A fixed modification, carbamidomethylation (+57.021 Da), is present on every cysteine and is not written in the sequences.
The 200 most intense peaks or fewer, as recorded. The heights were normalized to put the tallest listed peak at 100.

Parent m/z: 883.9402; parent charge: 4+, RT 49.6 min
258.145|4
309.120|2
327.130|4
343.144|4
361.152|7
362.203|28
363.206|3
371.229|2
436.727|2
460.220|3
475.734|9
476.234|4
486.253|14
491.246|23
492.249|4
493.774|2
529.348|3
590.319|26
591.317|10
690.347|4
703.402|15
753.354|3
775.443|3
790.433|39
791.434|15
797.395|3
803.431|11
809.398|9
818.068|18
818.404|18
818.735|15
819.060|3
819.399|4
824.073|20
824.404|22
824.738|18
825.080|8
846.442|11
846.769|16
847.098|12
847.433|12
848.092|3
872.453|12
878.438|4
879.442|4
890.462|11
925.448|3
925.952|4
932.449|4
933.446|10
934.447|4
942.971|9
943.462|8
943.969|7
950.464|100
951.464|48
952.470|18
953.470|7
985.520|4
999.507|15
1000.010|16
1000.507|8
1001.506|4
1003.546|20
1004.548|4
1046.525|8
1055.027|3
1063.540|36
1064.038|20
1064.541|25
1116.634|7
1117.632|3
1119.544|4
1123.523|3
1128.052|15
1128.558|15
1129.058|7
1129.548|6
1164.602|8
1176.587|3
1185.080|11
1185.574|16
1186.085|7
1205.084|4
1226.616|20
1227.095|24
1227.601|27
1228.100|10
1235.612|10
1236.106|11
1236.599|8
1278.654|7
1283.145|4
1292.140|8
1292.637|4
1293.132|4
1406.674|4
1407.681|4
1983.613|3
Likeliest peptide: KELDGFLSILCNN(deam)LHELQENTICSLVESQK
Certainty: 0.50
Could also be: KELDGFLSILCN(deam)NLHELQENTICSLVESQK (0.45)
Same sequence; the site is what is uncertain.
Protein: Kinesin-like protein KIF11 (KIF11, P52732)
Observed mass: 3531.732 Da
Fragment ions, taking the likeliest candidate: 258.145: b2, 343.144: internal ICS-H2O, 361.152: internal ICS, 362.203: y3, 363.206: y3 isotope, 371.229: b3, 436.727: b8-H2O++, 460.220: internal CSLV, 475.734: y8++, 476.234: y8++ isotope, 486.253: b4, 491.246: y4, 492.249: y4 isotope, 590.319: y5, 591.317: y5 isotope, 690.347: b6, 703.402: y6, 790.433: y7, 791.434: y7 isotope, 803.431: b7, 824.073: b21+++, 824.404: b21+++ isotope, 824.738: b21+++ 2nd isotope, 825.080: b21+++ 3rd isotope, 872.453: b8-H2O, 878.438: b15++, 890.462: b8, 932.449: y8-H2O, 933.446: y8-NH3, 934.447: y8-NH3 isotope, 942.971: b16++, 950.464: y8, 951.464: y8 isotope, 952.470: y8 2nd isotope, 953.470: y8 3rd isotope, 985.520: b9-H2O, 999.507: b17++, 1000.010: b17++ isotope, 1000.507: b17++ 2nd isotope, 1003.546: b9, 1004.548: b9 isotope, 1046.525: y9-NH3, 1055.027: b18-NH3++, 1063.540: y9, 1064.541: y9 isotope, 1116.634: b10, 1117.632: b10 isotope, 1119.544: b19-NH3++, 1128.052: b19++, 1128.558: b19++ isotope, 1129.058: b19++ 2nd isotope, 1164.602: y10, 1185.080: b20++, 1185.574: b20++ isotope, 1186.085: b20++ 2nd isotope, 1226.616: b21-H2O++, 1227.095: b21-NH3++, 1227.601: b21-NH3++ isotope, 1228.100: b21-NH3++ 2nd isotope, 1235.612: b21++, 1236.106: b21++ isotope, 1236.599: b21++ 2nd isotope, 1278.654: y11, 1283.145: b22-H2O++, 1292.140: b22++, 1292.637: b22++ isotope, 1293.132: b22++ 2nd isotope, 1406.674: b24-H2O++

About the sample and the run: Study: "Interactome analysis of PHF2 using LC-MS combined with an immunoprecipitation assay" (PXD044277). The biological source of the sample is Homo sapiens. Conditions of this sample: strain: HepG2; material: cells; genotype: overexpression of Flag/SBP-tagged PHF2; extract: anti-Flag affinity pull-down; treatment: bait: Flag/SBP-PHF2. Proteolytic enzyme: trypsin. The instrument was Q Exactive, and the fragmentation method was HCD.